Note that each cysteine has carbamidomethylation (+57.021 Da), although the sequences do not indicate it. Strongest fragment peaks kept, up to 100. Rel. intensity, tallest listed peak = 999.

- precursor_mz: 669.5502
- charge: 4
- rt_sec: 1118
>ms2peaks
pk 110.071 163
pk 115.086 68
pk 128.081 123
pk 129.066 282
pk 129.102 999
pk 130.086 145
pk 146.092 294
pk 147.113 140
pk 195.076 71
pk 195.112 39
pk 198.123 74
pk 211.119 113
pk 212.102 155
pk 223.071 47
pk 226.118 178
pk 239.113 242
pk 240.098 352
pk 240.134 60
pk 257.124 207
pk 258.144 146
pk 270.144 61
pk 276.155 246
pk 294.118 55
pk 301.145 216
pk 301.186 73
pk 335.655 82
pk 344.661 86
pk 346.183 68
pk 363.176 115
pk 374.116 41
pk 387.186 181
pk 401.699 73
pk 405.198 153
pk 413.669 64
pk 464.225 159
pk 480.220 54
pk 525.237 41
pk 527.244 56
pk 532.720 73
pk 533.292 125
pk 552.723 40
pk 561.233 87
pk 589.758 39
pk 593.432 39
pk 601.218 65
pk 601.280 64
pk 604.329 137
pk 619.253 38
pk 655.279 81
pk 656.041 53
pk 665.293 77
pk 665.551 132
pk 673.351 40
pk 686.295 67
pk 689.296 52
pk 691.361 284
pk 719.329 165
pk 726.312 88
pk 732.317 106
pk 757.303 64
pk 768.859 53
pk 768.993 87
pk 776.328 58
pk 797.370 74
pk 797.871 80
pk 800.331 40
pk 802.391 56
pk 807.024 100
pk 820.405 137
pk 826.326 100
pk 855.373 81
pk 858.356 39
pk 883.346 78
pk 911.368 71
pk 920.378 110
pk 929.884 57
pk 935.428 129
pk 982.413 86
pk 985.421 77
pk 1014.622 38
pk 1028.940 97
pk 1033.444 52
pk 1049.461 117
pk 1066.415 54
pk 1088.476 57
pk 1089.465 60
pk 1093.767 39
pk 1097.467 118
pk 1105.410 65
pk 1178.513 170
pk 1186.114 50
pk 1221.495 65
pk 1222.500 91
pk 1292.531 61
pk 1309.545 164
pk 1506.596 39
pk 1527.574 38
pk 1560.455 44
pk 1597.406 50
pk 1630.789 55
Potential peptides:
1. QQPQHSSSSN[+0.9840]GVKMENDESAKEEK - 99%
Mods: deamidation on N10; Calculated mass: 2674.1777 Da; Explained intensity: 65%; Measured neutral mass: 2674.172 Da; Order not shown by the fragments: P3-Q4, S7-N10
Fragment ions:
110.071: Imm-H
129.102: y1-H2O
130.086: y1-NH3
147.113: y1
198.123: int QP-CO
226.118: int QP
239.113: b2-H2O
240.098: b2-NH3
257.124: b2
258.144: y2-H2O
276.155: y2
301.145: b5-H2O^2
344.661: b6-H2O^2
346.183: y6^2
363.176: int PQH
387.186: y3-H2O
401.699: y7-H2O^2
405.198: y3
464.225: b4-H2O
525.237: y9^2
532.720: b10-H2O^2
533.292: y4
561.233: b11-H2O^2
589.758: y10^2
601.280: b5-H2O
604.329: y5
655.279: y11^2
665.293: precursor-NH3^4
673.351: y6-H2O
686.295: y19^3
689.296: b6-NH3
691.361: y6
719.329: y12^2
768.859: y13^2
776.328: b7-NH3
797.370: y14^2
797.871: y14^2 isotope
802.391: y7-H2O
807.024: y22^3
820.405: y7
935.428: y8
985.421: y18^2
1028.940: y19^2
1049.461: y9
1088.476: y20-H2O^2
1097.467: y20^2
1178.513: y10
1221.495: b12-NH3
1222.500: b12-NH3 isotope
1292.531: y11-NH3
1309.545: y11

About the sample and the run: Material from Homo sapiens was analysed. Conditions of this sample: clinical group: histologically normal; time: adult; material: testis; extract: basic reversed-phase peptide fractionation; method: basic reversed-phase fractionation, LTQ Orbitrap Elite; fraction: 09. Protein digestion was performed with trypsin. Tandem mass spectra were obtained by HCD.